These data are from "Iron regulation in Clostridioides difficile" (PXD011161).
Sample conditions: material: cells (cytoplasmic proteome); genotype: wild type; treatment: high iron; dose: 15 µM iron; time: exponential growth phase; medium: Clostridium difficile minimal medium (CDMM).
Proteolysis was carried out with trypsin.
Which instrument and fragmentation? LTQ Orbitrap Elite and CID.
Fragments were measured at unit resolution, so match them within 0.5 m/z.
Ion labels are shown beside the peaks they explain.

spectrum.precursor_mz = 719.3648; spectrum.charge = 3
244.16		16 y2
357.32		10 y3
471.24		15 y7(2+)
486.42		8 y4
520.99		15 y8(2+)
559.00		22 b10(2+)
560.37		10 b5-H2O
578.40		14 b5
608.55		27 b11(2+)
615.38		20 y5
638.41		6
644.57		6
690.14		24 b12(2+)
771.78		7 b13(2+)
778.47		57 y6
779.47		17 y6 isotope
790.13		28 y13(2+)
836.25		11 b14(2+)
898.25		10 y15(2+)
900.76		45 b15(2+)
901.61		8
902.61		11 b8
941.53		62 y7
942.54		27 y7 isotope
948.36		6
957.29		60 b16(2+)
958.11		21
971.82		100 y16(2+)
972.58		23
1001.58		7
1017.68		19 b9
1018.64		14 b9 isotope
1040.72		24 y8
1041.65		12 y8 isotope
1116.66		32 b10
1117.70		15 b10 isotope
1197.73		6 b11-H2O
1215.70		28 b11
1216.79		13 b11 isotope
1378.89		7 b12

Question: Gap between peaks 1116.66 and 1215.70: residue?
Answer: Observed difference: 99.04. Matching residue: valine (V). Residue mass: 99.07.

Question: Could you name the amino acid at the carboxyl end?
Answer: Lysine (K).

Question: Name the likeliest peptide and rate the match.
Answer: TIFSEPNLDVVYYEEIPK
Confidence: 99%

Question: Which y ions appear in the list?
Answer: y2, y3, y4, y5, y6, y7, y8, y13, y15 and y16.

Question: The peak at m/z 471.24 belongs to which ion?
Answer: It is y7(2+) at m/z 471.24: the last 7 residues (YYEEIPK), charge 2+.

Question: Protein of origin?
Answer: Phosphoribosylformylglycinamidine synthase (purL, A0AAX3H3P0), residues 67 to 84; it is shared, with other genes numbering 1.

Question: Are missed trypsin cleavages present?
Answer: The peptide contains none.